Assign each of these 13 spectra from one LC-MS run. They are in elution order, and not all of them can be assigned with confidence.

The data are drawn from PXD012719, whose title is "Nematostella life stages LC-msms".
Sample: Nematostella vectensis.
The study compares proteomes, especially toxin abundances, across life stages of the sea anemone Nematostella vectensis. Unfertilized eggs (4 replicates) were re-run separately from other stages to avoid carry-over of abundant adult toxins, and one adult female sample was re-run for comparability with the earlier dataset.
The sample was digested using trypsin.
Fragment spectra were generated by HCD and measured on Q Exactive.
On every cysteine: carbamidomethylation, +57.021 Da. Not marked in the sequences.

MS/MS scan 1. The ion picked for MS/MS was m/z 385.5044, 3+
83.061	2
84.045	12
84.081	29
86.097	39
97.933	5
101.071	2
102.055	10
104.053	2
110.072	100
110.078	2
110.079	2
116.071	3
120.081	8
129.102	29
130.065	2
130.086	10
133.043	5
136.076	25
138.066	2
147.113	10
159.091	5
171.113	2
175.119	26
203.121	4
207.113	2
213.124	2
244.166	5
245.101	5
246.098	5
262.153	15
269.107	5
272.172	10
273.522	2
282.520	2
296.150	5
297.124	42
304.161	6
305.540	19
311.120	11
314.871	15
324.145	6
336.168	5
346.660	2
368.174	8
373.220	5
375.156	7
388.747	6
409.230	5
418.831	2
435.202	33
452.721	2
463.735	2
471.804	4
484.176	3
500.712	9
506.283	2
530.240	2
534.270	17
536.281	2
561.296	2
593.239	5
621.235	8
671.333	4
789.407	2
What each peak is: 175.119: y1; 304.161: y2; 435.202: y3; 534.270: y4; 671.333: y5; 336.168: y5++; 324.145: b2; 484.176: b3; 621.235: b4; 311.120: b4++; 500.712: y7-NH3++; 296.150: a2; 593.239: a4; 368.174: internal-HVM; 84.045: imm(E-H2O); 102.055: imm(E); 104.053: imm(M); 110.072: imm(H); 133.043: imm(C(cam)); 159.091: imm(W)
Suggested sequence: HWCHVMER (firm, 99%)
Monoisotopic mass: 1153.4910 Da; Cleavages seen: 6 of 7; Species: Nematostella vectensis; Observed mass: 1153.491 Da; Order not shown by the fragments: H1-W2

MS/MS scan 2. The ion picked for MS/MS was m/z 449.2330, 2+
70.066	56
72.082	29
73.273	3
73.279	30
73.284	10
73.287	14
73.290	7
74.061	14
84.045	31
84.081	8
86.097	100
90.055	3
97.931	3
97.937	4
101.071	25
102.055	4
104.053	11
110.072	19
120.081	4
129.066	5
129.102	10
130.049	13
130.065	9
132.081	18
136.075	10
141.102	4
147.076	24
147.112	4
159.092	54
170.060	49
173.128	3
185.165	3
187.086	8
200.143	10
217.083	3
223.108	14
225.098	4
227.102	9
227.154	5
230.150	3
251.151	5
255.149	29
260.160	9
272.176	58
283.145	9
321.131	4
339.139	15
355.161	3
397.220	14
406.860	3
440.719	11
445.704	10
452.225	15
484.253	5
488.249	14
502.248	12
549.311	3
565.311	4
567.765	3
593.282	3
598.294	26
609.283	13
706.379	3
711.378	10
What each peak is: 147.076: y1; 260.160: y2; 397.220: y3; 484.253: y4; 598.294: y5; 711.378: y6; 129.066: y1-H2O; 130.049: y1-NH3; 272.176: a2; 440.719: p-NH3++; 321.131: internal-NSH-H2O; 339.139: internal-NSH; 452.225: internal-INSH; 84.045: imm(Q-NH3); 86.097: imm(L/I); 101.071: imm(Q); 110.072: imm(H); 159.092: imm(W)
Suggested sequence: WINSHLQ (good, 95%)
Monoisotopic mass: 896.4505 Da; Cleavages seen: 6 of 6; Species: Nematostella vectensis; Observed mass: 896.451 Da; Order not shown by the fragments: none

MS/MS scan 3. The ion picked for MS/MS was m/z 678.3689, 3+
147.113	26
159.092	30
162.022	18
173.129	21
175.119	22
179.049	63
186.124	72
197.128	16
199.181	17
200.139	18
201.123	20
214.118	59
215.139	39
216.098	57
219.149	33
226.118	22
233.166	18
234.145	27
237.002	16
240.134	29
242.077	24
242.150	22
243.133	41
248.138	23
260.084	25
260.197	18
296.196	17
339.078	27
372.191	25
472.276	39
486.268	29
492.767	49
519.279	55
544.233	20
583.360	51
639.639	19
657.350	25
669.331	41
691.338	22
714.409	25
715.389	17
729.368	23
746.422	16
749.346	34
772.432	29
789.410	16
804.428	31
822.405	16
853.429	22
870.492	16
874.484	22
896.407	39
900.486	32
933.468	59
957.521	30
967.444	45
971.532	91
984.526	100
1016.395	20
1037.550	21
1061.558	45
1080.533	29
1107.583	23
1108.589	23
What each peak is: 175.119: y1; 583.360: y5; 746.422: y6; 874.484: y8; 971.532: y9; 486.268: y9++; 691.338: b5; 804.428: b6; 933.468: b7; 1061.558: b8
Suggested sequence: RYEELLEKPGAYPTLPR selected as M+1 (firm, 99%)
Monoisotopic mass: 2031.0789 Da; Cleavages seen: 8 of 16; Species: Nematostella vectensis; Observed mass: 2032.085 Da (M+1 peak); Order not shown by the fragments: R1-L5, G10-A11, P13-P16

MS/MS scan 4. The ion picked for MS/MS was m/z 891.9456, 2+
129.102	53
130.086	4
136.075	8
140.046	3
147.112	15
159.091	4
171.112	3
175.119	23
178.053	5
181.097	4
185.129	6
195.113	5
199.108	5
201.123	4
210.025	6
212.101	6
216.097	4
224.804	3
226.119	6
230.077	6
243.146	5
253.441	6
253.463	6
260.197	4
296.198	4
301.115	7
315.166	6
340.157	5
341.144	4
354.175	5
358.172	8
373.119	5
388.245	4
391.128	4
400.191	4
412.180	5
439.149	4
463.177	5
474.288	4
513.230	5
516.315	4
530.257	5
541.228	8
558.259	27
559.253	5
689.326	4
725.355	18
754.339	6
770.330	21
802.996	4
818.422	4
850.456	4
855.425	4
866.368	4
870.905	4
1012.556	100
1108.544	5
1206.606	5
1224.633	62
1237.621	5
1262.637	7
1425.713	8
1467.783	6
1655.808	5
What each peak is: 175.119: y1; 516.315: y4; 1012.556: y8; 1224.633: y10; 243.146: b2; 358.172: b3; 770.330: b7; 226.119: b2-NH3; 341.144: b3-NH3; 412.180: b4-NH3; 541.228: b5-NH3; 212.101: internal-PN; 230.077: internal-ND; 301.115: internal-NDA; 159.091: imm(W)
Suggested sequence: KNDAEPDPNWVLVER selected as M+1 (good, 90%)
Monoisotopic mass: 1780.8744 Da; Cleavages seen: 6 of 14; Species: Nematostella vectensis; Observed mass: 1781.877 Da (M+1 peak); Order not shown by the fragments: K1-N2, A4-E5, P6-D7, P8-V11, L12-E14

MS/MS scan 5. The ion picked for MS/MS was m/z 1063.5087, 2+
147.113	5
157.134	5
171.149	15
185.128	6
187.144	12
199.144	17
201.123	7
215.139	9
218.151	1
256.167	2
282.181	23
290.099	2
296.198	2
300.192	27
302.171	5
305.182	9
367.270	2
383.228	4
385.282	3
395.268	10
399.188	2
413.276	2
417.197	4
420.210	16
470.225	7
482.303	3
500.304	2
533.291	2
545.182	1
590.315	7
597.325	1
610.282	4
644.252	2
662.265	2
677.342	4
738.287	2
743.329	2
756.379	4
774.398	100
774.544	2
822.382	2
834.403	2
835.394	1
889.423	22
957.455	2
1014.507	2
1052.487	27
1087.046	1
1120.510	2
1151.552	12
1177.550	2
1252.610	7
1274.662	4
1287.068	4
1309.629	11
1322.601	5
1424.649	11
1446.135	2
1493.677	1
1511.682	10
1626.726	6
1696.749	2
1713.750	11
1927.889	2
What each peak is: 147.113: y1; 218.151: y2; 305.182: y3; 420.210: y4; 533.291: y5; 590.315: y6; 677.342: y7; 774.398: y8; 889.423: y9; 1052.487: y10; 1151.552: y11; 1252.610: y12; 1309.629: y13; 1424.649: y14; 1511.682: y15; 1626.726: y16; 1713.750: y17; 1927.889: y19; 199.144: b2; 300.192: b3; 413.276: b4; 500.304: b5; 201.123: y2-NH3; 756.379: y8-H2O; 1493.677: y15-H2O; 1696.749: y17-NH3; 282.181: b3-H2O; 395.268: b4-H2O; 482.303: b5-H2O; 597.325: b6-H2O; 957.455: b10-H2O; 171.149: a2; 385.282: a4; 187.144: internal-TL-CO; 215.139: internal-TL; 290.099: internal-SDS; 302.171: internal-TLS; 417.197: internal-TLSD; 470.225: internal-PSGID
Suggested sequence: VVTLSDSN[Deamidated]GTVYDPSGIDSAK (firm, 99%)
Monoisotopic mass: 2125.0063 Da; Cleavages seen: 19 of 20; Species: Nematostella vectensis; Observed mass: 2125.003 Da; Order not shown by the fragments: none

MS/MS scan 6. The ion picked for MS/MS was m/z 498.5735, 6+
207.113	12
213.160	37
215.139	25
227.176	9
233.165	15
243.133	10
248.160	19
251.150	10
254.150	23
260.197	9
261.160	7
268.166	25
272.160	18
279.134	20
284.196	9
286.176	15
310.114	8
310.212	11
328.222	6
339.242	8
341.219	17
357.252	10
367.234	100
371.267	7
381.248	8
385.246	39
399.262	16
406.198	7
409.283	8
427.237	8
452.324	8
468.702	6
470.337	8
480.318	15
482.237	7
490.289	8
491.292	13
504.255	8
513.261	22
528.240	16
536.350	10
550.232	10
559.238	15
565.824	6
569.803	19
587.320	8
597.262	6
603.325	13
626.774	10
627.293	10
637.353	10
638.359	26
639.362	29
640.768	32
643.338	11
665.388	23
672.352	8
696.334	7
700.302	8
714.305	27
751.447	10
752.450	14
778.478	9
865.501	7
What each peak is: 248.160: y2; 603.325: y5; 427.237: y7++; 513.261: y9++; 569.803: y10++; 643.338: y11++; 559.238: b9++; 640.768: b10++; 714.305: b11++; 504.255: y9-H2O++; 468.702: b8-H2O++; 550.232: b9-H2O++
Suggested sequence: KHEGYDHSYYFVSSFIGDHIAFHTK selected as M+1 (good, 90%)
Monoisotopic mass: 2984.3882 Da; Cleavages seen: 9 of 24; Species: Nematostella vectensis; Observed mass: 2985.397 Da (M+1 peak); Order not shown by the fragments: K1-Y9, V12-S14, G17-D18, H19-I20, A21-H23, T24-K25

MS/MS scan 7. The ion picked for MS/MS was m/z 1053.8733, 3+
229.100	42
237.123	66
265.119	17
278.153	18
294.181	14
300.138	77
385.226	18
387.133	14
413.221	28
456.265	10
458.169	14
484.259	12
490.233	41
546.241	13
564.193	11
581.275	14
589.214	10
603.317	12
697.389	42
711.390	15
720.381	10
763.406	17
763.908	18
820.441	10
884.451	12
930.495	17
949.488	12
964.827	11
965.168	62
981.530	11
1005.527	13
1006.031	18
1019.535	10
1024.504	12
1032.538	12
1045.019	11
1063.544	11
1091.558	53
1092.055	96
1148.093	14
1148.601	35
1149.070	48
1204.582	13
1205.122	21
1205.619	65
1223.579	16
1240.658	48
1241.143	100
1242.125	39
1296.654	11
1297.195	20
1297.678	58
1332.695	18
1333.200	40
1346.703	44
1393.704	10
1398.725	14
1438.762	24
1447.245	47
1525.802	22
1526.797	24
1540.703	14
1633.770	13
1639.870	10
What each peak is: 294.181: y2; 930.495: y8; 1240.658: y11; 1438.762: y13; 1525.802: y14; 763.406: y14++; 884.451: y16++; 1005.527: y18++; 1091.558: y20++; 1148.093: y21++; 1205.619: y22++; 1241.143: y23++; 1297.678: y24++; 1333.200: y25++; 1398.725: y26++; 1447.245: y27++; 965.168: y27+++; 265.119: b2; 546.241: b5-H2O; 237.123: a2; 300.138: internal-PMA; 413.221: internal-PMAI; 484.259: internal-PMAIA; 763.908: y14++ iso1; 1006.031: y18++ iso1; 1092.055: y20++ iso1; 1148.601: y21++ iso1; 1526.797: y14 iso1
Suggested sequence: TYPMAIAN[Deamidated]LGDLEEISPTPGRPPAEELFK selected as M+2 (fair, 65%); or TYPMAIANLGDLEEISPTPGRPPAEELFK selected as M+3 (speculative, 25%)
Species: Nematostella vectensis; Observed mass: 3158.598 Da (M+2 peak)

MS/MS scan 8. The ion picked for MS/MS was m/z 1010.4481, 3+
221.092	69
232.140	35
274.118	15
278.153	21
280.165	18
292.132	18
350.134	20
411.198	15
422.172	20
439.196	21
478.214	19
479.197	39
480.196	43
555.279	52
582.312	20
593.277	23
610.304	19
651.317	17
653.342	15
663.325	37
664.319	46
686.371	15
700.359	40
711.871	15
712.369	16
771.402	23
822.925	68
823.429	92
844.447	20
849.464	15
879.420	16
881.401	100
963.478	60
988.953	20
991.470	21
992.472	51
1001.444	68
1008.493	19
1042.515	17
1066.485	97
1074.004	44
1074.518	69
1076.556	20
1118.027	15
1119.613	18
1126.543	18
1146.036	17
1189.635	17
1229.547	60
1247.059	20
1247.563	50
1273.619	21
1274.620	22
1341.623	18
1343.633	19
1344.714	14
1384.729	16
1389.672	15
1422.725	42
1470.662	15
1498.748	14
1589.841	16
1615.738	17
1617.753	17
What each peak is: 232.140: y2; 555.279: y4; 881.401: y7; 1066.485: y9; 1229.547: y10; 1615.738: y13; 1074.004: y18++; 1146.036: y20++; 1247.059: y22++; 221.092: b2; 350.134: b3; 1247.563: y22++ iso1
Suggested sequence: GYEWSDGSPVSFTSWLYGQPNDHWGR selected as M+1 (good, 90%)
Monoisotopic mass: 3027.3212 Da; Cleavages seen: 11 of 25; Species: Nematostella vectensis; Observed mass: 3028.322 Da (M+1 peak); Order not shown by the fragments: G1-Y2, S5-D6, G7-S8, P9-T13, S14-L16, G18-Q19, P20-D22, H23-W24, G25-R26

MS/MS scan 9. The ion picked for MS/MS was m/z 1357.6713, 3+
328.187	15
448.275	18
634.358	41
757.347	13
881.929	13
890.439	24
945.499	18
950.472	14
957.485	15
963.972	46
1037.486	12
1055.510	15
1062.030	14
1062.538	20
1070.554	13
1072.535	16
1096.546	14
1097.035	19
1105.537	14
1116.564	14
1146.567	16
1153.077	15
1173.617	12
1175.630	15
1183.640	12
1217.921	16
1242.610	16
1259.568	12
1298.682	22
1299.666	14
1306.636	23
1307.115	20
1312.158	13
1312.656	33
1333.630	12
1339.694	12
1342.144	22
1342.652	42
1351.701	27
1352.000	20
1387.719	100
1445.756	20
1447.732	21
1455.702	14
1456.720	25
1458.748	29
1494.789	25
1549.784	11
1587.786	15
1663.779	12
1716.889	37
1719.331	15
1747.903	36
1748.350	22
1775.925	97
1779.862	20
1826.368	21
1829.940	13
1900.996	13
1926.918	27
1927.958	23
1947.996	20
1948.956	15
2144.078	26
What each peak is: 448.275: y4; 634.358: y5; 1175.630: y10; 1387.719: y12; 1458.748: y13; 1587.786: y14; 2144.078: y19; 1072.535: y19++; 328.187: b3; 957.485: b8; 1070.554: b9; 1183.640: b10; 1298.682: b11; 1549.784: b13; 1779.862: b15; 890.439: b15++; 1926.918: b16; 963.972: b16++; 1062.030: b18++; 1105.537: b19++; 1306.636: b22++; 1342.144: b23++; 1927.958: y33-NH3++; 881.929: b15-NH3++; 1096.546: b19-H2O++; 1097.035: b19-NH3++; 1153.077: b20-H2O++; 1333.630: b23-NH3++; 1062.538: b18++ iso1; 1342.652: b23++ iso1
Suggested sequence: VVEFTPFHLIDNHTEFPVSLCEAPDNSNLIWTTVK selected as M+1 (good, 90%)
Monoisotopic mass: 4068.9932 Da; Cleavages seen: 16 of 34; Species: Nematostella vectensis; Observed mass: 4069.992 Da (M+1 peak); Order not shown by the fragments: V1-E3, F4-H8, N12-H13, T14-E15, P17-V18, L20-C21, P24-D25, N26-I30, T32-K35

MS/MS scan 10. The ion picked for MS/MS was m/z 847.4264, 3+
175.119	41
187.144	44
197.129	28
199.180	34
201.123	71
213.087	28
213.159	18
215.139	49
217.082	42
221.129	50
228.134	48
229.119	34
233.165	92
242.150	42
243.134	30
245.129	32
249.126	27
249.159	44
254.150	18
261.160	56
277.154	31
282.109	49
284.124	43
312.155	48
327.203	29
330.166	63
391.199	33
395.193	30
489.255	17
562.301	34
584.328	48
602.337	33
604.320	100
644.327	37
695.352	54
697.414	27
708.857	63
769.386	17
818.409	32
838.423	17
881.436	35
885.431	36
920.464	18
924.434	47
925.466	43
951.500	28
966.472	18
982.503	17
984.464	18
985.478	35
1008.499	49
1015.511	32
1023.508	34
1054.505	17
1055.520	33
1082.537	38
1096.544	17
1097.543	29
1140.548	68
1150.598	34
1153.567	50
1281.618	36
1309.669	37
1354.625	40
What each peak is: 261.160: y2; 769.386: y6; 1096.544: y9; 1354.625: y11; 920.464: y16++; 984.464: y17++; 215.139: b2; 330.166: b3; 197.129: b2-H2O; 312.155: b3-H2O; 187.144: a2; 1097.543: y9 iso1
Suggested sequence: LTDIEQAMALVEEAQQHIEENK selected as M+1 (good, 85%); or none of these (speculative, 15%)
Monoisotopic mass: 2538.2272 Da; Cleavages seen: 8 of 21; Observed mass: 2539.257 Da (M+1 peak); Order not shown by the fragments: L1-T2, I4-E5, A7-V11, A14-Q16, H17-E20, N21-K22

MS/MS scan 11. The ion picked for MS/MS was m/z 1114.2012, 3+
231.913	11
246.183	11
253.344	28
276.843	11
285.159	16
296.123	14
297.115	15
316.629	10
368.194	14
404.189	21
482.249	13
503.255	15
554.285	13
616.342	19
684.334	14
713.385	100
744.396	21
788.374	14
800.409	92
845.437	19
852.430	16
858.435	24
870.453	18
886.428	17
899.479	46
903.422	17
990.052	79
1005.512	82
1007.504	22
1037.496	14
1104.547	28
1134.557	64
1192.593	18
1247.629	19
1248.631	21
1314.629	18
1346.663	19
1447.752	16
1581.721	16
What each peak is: 404.189: y3; 503.255: y4; 616.342: y5; 744.396: y7; 858.435: y8; 1005.512: y9; 1134.557: y10; 1247.629: y11; 1007.504: y19-H2O++; 1248.631: y11 iso1
Suggested sequence: FKGFCYVEFEDPESLTAALEFNGALVNDR selected as M+2 (good, 90%)
Monoisotopic mass: 3337.5601 Da; Cleavages seen: 8 of 28; Species: Nematostella vectensis; Observed mass: 3339.582 Da (M+2 peak); Order not shown by the fragments: F1-A18, G23-A24, N27-R29

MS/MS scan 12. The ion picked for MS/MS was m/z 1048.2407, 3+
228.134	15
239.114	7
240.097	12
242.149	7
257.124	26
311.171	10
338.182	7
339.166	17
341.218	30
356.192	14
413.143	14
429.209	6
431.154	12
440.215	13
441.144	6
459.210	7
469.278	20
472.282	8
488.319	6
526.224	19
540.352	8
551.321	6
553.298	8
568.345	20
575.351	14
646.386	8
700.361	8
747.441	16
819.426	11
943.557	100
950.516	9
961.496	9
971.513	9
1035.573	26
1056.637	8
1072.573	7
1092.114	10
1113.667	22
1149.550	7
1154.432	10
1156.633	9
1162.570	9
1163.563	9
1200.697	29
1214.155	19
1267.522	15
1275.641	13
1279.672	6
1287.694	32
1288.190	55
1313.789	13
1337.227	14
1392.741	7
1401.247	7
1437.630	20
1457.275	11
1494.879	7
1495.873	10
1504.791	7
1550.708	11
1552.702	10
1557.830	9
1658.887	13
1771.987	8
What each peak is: 488.319: y5; 575.351: y6; 646.386: y7; 747.441: y8; 943.557: y10; 472.282: y10++; 1056.637: y11; 1113.667: y12; 1200.697: y13; 1313.789: y14; 1557.830: y16; 1658.887: y17; 1771.987: y18; 950.516: y19++; 1035.573: y21++; 1092.114: y22++; 1156.633: y23++; 1214.155: y24++; 1287.694: y25++; 1337.227: y26++; 1401.247: y27++; 341.218: b3; 469.278: b4; 568.345: b5; 1072.573: b9; 1392.741: y27-NH3++; 551.321: b5-NH3; 540.352: a5; 228.134: internal-VQ; 242.149: internal-LQ; 257.124: internal-QQ; 356.192: internal-VQQ; 459.210: internal-LTDE; 1288.190: y25++ iso1
Suggested sequence: LVQQVFDELGLQLTDELSGLPVTASGVGKK selected as M+1 (firm, 99%)
Monoisotopic mass: 3140.6969 Da; Cleavages seen: 20 of 29; Species: Nematostella vectensis; Observed mass: 3141.700 Da (M+1 peak); Order not shown by the fragments: L1-Q3, G10-L11, D15-E16, P21-V22, G26-K30

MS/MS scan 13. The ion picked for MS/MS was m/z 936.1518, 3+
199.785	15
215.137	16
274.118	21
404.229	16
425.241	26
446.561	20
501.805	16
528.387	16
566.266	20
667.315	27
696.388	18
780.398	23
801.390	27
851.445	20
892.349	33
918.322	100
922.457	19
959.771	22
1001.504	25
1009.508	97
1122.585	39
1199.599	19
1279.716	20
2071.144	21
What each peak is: 566.266: y4; 667.315: y5; 780.398: y6; 1009.508: y9; 1122.585: y10
Suggested sequence: LSILDDELALNGLGCVISAALTNYNR selected as M+1 (tentative, 45%); or LSILDDELALN[Deamidated]GLGCVISAALTNYNR (tentative, 45%)
Species: Nematostella vectensis; Observed mass: 2805.434 Da (M+1 peak)